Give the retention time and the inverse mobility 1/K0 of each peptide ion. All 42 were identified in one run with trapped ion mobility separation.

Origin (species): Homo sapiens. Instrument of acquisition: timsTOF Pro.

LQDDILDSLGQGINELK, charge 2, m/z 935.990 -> 1/K0 1.147, RT 90.8 min
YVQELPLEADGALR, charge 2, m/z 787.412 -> 1/K0 1.038, RT 64.5 min
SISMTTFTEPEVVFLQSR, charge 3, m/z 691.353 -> 1/K0 0.954, RT 92.0 min
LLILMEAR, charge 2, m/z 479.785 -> 1/K0 0.847, RT 62.3 min
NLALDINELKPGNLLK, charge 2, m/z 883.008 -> 1/K0 1.167, RT 79.9 min
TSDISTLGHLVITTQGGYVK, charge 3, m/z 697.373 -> 1/K0 0.966, RT 68.3 min
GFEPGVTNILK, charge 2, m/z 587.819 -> 1/K0 0.902, RT 60.3 min
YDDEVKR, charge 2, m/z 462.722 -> 1/K0 0.802, RT 4.6 min
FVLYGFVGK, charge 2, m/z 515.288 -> 1/K0 0.853, RT 69.5 min
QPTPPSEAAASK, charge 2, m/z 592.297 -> 1/K0 0.872, RT 20.8 min
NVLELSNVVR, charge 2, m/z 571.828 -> 1/K0 0.902, RT 58.3 min
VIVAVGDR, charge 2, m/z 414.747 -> 1/K0 0.775, RT 16.6 min
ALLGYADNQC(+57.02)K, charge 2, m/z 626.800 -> 1/K0 0.942, RT 37.5 min
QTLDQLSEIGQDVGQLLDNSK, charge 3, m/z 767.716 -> 1/K0 0.998, RT 98.1 min
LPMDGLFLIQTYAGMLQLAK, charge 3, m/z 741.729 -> 1/K0 0.974, RT 111.8 min
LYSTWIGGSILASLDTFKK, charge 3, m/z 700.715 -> 1/K0 0.989, RT 97.8 min
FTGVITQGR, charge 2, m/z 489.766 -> 1/K0 0.819, RT 32.7 min
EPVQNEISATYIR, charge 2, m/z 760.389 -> 1/K0 1.022, RT 50.6 min
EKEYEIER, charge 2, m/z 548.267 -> 1/K0 0.859, RT 19.0 min
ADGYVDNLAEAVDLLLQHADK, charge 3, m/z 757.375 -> 1/K0 1.000, RT 105.2 min
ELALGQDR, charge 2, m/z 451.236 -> 1/K0 0.793, RT 28.5 min
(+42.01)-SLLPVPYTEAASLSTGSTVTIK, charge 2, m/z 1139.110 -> 1/K0 1.290, RT 99.7 min
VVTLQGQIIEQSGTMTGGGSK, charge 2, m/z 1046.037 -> 1/K0 1.172, RT 57.7 min
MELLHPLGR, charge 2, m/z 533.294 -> 1/K0 0.880, RT 48.2 min
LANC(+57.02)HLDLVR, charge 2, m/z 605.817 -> 1/K0 0.920, RT 36.7 min
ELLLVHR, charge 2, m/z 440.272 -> 1/K0 0.810, RT 35.1 min
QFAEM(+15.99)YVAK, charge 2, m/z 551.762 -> 1/K0 0.907, RT 33.7 min
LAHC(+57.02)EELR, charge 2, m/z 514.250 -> 1/K0 0.872, RT 16.5 min
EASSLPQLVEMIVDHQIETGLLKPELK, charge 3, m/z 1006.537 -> 1/K0 1.063, RT 105.9 min
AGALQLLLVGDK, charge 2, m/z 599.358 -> 1/K0 0.928, RT 74.6 min
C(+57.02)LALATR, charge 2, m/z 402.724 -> 1/K0 0.766, RT 28.6 min
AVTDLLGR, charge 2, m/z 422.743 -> 1/K0 0.783, RT 46.4 min
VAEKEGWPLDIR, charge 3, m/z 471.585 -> 1/K0 0.762, RT 52.7 min
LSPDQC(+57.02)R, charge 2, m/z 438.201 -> 1/K0 0.774, RT 14.0 min
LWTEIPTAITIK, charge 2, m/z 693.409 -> 1/K0 0.982, RT 78.7 min
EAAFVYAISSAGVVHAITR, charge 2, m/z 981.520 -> 1/K0 1.269, RT 76.8 min
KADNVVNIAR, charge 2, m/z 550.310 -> 1/K0 0.866, RT 24.1 min
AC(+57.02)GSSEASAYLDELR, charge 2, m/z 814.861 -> 1/K0 1.021, RT 56.8 min
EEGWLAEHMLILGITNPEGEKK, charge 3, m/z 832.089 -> 1/K0 1.059, RT 81.6 min
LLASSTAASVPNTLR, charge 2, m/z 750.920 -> 1/K0 1.017, RT 50.4 min
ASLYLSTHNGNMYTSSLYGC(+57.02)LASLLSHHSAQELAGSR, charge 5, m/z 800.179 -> 1/K0 0.962, RT 94.1 min
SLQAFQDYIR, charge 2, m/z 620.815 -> 1/K0 0.943, RT 60.9 min